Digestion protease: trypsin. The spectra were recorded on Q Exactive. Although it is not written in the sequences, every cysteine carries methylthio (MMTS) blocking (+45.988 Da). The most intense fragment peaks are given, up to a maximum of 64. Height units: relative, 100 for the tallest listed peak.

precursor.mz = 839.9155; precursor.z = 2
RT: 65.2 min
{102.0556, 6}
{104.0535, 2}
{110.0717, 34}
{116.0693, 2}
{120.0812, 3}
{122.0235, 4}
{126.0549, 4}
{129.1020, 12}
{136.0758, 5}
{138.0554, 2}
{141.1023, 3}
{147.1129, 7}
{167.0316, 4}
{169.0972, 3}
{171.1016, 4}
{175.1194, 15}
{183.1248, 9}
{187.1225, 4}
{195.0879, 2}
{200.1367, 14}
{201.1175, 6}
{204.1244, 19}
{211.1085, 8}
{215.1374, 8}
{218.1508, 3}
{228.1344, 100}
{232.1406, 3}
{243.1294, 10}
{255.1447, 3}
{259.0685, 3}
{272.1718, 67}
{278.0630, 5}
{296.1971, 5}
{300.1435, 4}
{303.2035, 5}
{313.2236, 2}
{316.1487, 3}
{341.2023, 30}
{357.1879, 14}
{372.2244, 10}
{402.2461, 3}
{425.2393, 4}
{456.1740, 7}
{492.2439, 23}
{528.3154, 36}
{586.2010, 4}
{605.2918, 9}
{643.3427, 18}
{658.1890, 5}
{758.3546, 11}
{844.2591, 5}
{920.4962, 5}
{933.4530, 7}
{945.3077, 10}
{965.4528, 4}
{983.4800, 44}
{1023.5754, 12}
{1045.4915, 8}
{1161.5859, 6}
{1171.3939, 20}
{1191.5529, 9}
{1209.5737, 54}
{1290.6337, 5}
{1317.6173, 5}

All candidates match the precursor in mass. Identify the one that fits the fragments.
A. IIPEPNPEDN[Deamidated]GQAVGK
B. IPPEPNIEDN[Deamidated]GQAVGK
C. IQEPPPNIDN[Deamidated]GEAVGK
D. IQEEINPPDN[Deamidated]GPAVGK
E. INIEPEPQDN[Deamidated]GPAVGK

(E)
For the b and y ions, the match counts are 2 for A, 2 for B, 2 for C, 5 for D and 9 for E.

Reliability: very strong
Peak assignments: 102.0556 E immonium | 129.1020 y1-H2O | 141.1023 PA-CO internal | 147.1129 y1 | 169.0972 PA internal | 200.1367 a2 | 211.1085 b2-NH3 | 228.1344 b2 | 303.2035 y3 | 313.2236 a3 | 456.1740 PQDN[Deamidated] internal | 492.2439 y10²⁺ | 528.3154 y6 | 605.2918 y12²⁺ | 643.3427 y7 | 983.4800 y10 | 1209.5737 y12